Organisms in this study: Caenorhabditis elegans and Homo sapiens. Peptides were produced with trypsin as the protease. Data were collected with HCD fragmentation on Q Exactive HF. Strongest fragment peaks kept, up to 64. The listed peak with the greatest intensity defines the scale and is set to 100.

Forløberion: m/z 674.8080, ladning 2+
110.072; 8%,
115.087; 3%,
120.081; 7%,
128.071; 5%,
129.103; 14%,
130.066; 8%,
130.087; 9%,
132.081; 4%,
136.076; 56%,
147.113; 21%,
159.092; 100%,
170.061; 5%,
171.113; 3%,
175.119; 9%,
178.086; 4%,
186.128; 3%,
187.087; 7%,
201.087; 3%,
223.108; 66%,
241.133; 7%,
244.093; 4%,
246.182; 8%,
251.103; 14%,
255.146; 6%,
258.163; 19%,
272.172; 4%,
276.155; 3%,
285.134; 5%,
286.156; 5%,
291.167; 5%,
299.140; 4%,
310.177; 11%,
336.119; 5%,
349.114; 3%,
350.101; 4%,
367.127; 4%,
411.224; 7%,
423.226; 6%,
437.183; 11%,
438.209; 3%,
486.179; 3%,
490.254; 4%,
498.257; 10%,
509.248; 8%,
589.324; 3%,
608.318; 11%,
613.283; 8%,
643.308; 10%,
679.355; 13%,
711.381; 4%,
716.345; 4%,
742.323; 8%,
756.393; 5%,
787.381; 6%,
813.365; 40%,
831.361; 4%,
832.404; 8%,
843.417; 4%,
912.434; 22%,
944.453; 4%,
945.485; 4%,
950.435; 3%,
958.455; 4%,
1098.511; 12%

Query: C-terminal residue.
Residue: lysine (K).

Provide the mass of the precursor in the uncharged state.
From (m/z − 1.00728) × 2 we get 1347.601 Da.

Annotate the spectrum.
y1-H2O 129.103
y1-NH3 130.087
imm(Y) 136.076
y1 147.113
imm(W) 159.092
int. VA 171.113
int. AE 201.087
a2 223.108
b2 251.103
int. WV-CO 258.163
int. WV 286.156
y2 310.177
y3 411.224
b3 437.183
y4 498.257
y5 613.283
y6 742.323
y7 813.365
y8 912.434
y9 1098.511

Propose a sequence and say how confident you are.
SYWVAEDSTYK, near certain

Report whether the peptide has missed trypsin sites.
It has none.

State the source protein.
Large ribosomal subunit protein eL15 (rpl-15, P91374, Caenorhabditis elegans), residues 118 to 128.

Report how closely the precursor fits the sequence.
The expected m/z is 674.8064, making the error +2.3 ppm.

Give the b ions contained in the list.
b2 and b3.